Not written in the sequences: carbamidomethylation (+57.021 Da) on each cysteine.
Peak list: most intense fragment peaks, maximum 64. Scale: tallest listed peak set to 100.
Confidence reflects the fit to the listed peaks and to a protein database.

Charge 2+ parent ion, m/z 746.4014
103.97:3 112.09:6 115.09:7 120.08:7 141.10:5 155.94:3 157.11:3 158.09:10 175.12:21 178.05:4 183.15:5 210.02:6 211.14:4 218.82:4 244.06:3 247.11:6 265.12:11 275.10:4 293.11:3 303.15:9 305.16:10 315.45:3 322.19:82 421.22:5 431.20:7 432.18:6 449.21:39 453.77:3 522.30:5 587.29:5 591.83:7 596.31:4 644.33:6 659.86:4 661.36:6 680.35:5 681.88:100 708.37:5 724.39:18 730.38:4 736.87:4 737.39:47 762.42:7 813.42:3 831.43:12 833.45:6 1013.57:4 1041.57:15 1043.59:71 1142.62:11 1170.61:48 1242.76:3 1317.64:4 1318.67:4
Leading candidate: EYRPLATPIEFR [99%]
Elemental formula: C69H106N18O19
Theoretical neutral mass: 1490.7882 Da
Precursor error: +0.1 ppm
Share of listed intensity explained: 83%
Precursor neutral mass: 1490.788 Da
Order taken from the database: P4-L5, P8-I9
What each peak is: 112.09: imm. R-17, 120.08: imm. F, 157.11: y1-18, 158.09: y1-17, 175.12: y1, 183.15: internal PL-28, 211.14: internal PL, 265.12: a2, 275.10: b2-18, 293.11: b2, 305.16: y2-17, 322.19: y2, 421.22: a3, 431.20: b3-18, 432.18: b3-17, 449.21: b3, 522.30: y9^2, 591.83: y10-17^2, 644.33: y5-17, 661.36: y5, 681.88: y11^2, 737.39: parent-18^2, 762.42: y6, 813.42: b7-18, 831.43: b7, 833.45: y7, 1013.57: a9, 1041.57: b9, 1043.59: y9, 1142.62: a10, 1170.61: b10

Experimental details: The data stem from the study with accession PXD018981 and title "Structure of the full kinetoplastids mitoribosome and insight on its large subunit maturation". The study's record names Leishmania tarentolae and Trypanosoma cruzi cruzi. The protein sample was treated with trypsin for digestion. Instrument of acquisition: Q Exactive.